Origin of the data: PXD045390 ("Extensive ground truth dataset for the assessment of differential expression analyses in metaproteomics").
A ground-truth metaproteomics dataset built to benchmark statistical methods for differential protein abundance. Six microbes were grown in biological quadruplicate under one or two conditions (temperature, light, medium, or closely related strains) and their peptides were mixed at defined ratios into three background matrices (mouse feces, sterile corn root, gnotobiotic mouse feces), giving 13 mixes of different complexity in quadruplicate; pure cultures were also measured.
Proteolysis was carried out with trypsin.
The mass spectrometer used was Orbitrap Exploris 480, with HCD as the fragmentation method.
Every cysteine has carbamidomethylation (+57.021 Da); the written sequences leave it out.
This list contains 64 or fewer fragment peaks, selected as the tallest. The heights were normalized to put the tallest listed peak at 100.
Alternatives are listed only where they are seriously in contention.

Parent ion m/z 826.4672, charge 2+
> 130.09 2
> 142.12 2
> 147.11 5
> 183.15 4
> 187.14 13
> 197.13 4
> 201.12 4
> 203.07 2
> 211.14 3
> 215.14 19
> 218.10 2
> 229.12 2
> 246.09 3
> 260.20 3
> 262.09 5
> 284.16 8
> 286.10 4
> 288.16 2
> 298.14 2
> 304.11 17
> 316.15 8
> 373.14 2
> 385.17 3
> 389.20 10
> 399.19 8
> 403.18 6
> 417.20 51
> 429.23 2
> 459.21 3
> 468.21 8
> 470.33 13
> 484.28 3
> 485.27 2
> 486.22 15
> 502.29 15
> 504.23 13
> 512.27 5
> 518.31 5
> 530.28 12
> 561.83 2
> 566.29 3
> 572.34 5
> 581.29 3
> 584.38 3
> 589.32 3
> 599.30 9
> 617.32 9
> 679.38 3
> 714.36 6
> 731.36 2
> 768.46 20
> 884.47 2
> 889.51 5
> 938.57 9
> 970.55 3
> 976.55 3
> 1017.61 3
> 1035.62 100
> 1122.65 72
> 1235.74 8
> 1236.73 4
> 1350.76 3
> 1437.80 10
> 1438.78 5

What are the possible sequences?
1. ITSDISPIGPSNPLLK	almost certain

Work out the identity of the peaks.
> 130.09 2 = y1-NH3
> 142.12 2 = ?
> 147.11 5 = y1
> 183.15 4 = internal PI-CO
> 187.14 13 = a2
> 197.13 4 = b2-H2O
> 201.12 4 = internal IS
> 203.07 2 = internal SD
> 211.14 3 = internal PI
> 215.14 19 = b2
> 218.10 2 = ?
> 229.12 2 = internal DI
> 246.09 3 = ?
> 260.20 3 = y2
> 262.09 5 = ?
> 284.16 8 = b3-H2O
> 286.10 4 = internal TSD-H2O
> 288.16 2 = ?
> 298.14 2 = internal SDI-H2O
> 304.11 17 = internal TSD
> 316.15 8 = internal SDI
> 373.14 2 = ?
> 385.17 3 = ?
> 389.20 10 = a4
> 399.19 8 = b4-H2O
> 403.18 6 = internal SDIS
> 417.20 51 = b4
> 429.23 2 = ?
> 459.21 3 = ?
> 468.21 8 = ?
> 470.33 13 = y4
> 484.28 3 = ?
> 485.27 2 = ?
> 486.22 15 = ?
> 502.29 15 = a5
> 504.23 13 = ?
> 512.27 5 = b5-H2O
> 518.31 5 = y10++
> 530.28 12 = b5
> 561.83 2 = y11++
> 566.29 3 = internal PIGPSN
> 572.34 5 = ?
> 581.29 3 = ?
> 584.38 3 = y5
> 589.32 3 = a6
> 599.30 9 = b6-H2O
> 617.32 9 = b6
> 679.38 3 = ?
> 714.36 6 = b7
> 731.36 2 = ?
> 768.46 20 = y7
> 884.47 2 = b9
> 889.51 5 = ?
> 938.57 9 = y9
> 970.55 3 = ?
> 976.55 3 = ?
> 1017.61 3 = y10-H2O
> 1035.62 100 = y10
> 1122.65 72 = y11
> 1235.74 8 = y12
> 1236.73 4 = ?
> 1350.76 3 = y13
> 1437.80 10 = y14
> 1438.78 5 = ?

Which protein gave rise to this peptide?
Transmembrane cytochrome bd-II oxidase subunit II (cbdB, Q1M8G3, Rhizobium johnstonii), residues 236 to 251; the same sequence is also encoded elsewhere (other genes: 9).